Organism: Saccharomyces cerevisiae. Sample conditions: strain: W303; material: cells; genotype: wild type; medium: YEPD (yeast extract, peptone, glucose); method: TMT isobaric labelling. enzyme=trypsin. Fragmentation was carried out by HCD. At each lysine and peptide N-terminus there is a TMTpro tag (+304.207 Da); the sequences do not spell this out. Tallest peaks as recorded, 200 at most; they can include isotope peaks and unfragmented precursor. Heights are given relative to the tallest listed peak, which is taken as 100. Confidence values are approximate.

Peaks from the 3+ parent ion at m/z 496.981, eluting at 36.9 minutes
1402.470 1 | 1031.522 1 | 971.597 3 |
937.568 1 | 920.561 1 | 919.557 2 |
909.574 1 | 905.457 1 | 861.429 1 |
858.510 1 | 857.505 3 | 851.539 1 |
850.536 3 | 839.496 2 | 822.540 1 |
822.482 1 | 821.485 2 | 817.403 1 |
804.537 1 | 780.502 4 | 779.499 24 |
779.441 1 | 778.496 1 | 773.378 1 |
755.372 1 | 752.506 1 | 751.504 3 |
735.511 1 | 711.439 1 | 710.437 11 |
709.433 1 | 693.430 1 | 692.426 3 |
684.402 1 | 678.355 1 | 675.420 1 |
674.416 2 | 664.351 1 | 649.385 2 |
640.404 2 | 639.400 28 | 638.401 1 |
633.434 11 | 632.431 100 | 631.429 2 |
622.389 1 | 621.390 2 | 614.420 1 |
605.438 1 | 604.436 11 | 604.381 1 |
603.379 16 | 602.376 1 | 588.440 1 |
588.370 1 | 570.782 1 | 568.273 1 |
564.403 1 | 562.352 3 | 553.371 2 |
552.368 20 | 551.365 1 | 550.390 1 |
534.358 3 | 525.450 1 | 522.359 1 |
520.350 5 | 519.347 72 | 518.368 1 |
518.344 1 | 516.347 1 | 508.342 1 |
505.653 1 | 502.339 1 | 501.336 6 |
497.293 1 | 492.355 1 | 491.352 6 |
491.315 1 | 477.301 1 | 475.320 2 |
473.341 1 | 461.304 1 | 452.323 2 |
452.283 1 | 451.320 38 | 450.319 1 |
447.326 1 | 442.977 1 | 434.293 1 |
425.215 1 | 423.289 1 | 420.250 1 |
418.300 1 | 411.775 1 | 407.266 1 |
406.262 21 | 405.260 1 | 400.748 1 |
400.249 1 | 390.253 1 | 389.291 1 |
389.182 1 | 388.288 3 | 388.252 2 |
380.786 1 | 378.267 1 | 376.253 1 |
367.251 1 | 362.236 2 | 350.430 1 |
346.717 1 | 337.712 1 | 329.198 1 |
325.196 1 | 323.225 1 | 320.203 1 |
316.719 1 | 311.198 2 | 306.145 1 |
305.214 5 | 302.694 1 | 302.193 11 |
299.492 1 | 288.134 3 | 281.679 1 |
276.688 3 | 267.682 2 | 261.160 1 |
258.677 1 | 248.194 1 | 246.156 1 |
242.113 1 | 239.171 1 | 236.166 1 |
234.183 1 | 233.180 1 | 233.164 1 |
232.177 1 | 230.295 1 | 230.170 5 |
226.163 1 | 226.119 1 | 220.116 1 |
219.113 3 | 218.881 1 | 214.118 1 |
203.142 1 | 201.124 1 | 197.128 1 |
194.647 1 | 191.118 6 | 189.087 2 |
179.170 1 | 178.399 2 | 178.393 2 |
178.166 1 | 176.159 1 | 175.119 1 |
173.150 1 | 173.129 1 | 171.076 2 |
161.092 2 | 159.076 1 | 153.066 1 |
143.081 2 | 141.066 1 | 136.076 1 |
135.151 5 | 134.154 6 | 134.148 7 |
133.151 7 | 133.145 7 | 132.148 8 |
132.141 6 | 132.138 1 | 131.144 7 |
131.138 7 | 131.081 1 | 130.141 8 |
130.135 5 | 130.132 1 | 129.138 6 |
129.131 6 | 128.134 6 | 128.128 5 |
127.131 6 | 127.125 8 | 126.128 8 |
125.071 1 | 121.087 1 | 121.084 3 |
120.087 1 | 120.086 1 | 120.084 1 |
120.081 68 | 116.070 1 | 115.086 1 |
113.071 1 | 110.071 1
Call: TLIFASTK 99%
Elemental formula: C57[13C]14H119N11[15N]4O18
Calculated monoisotopic mass: 1487.9209 Da
Cleavages seen: 7 of 7
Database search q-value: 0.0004
Source protein: ATP-dependent RNA helicase DBP2 (DBP2, P24783)
Protein positions: 363-370
Neutral mass: 1487.921 Da
Order not fixed by the main ion series: none
Annotation:
| m/z | ion |
|---|---|
| 632.431 | b3 |
| 519.347 | b2 |
| 120.081 | Imm-F |
| 451.320 | y1 |
| 639.400 | y3 |
| 779.499 | b4 |
| 406.262 | b1 |
| 552.368 | y2 |
| 633.434 | b3 13C |
| 710.437 | y4 |
| 604.436 | a3 |
| 130.141 | reporter ion |
| 127.125 | reporter ion |
| 132.148 | reporter ion |
| 126.128 | reporter ion |
| 133.151 | reporter ion |
| 134.148 | reporter ion |
| 131.138 | reporter ion |
| 131.144 | reporter ion |
| 133.145 | reporter ion |
| 128.134 | reporter ion |
| 129.138 | reporter ion |
| 501.336 | b2-H2O |
| 127.131 | reporter ion |
| 191.118 | internal FA-CO |
| 132.141 | reporter ion |
| 491.352 | a2 |
| 134.154 | reporter ion |
| 129.131 | reporter ion |
| 135.151 | reporter ion |
| 520.350 | b2 13C |
| 130.135 | reporter ion |
| 128.128 | reporter ion |
| 305.214 | tag ion |
| 780.502 | b4 13C |
| 692.426 | y4-H2O |
| 219.113 | internal FA |
| 534.358 | y2-H2O |
| 850.536 | b5 |
| 751.504 | a4 |
| 288.134 | internal FAS-H2O |
| 857.505 | y5 |
| 276.688 | y2++ |
| 267.682 | y2-H2O++ |
| 621.390 | y3-H2O |
| 452.323 | y1 13C |
| 919.557 | b6-H2O |
| 311.198 | y3-H2O++ |
| 161.092 | internal ST-CO |
| 640.404 | y3 13C |
| 171.076 | internal ST-H2O |
| 189.087 | internal ST |
| 839.496 | y5-H2O |
| 553.371 | y2 13C |
| 605.438 | a3 13C |
| 159.076 | internal AS |
| 711.439 | y4 13C |
| 378.267 | a1 |
| 614.420 | b3-H2O |
| 233.164 | internal IF-CO |
| 346.717 | y4-H2O++ |
| 131.081 | internal AS-CO |
| 752.506 | a4 13C |
| 261.160 | internal IF |
| 851.539 | b5 13C |
| 306.145 | internal FAS |
| 858.510 | y5 13C |
| 822.540 | a5 |
| 407.266 | b1 13C |
| 492.355 | a2 13C |
| 320.203 | y3++ |
| 420.250 | y5-H2O++ |
| 920.561 | b6-H2O 13C |
| 226.163 | y1++ |
| 130.132 | reporter ion |
| 937.568 | b6 |
| 434.293 | y1-NH3 |
| 132.138 | reporter ion |
| 502.339 | b2-H2O 13C |
| 622.389 | y3-H2O 13C |
| 220.116 | internal FA 13C |
| 693.430 | y4-H2O 13C |
| 909.574 | a6 |
| 141.066 | internal AS-H2O |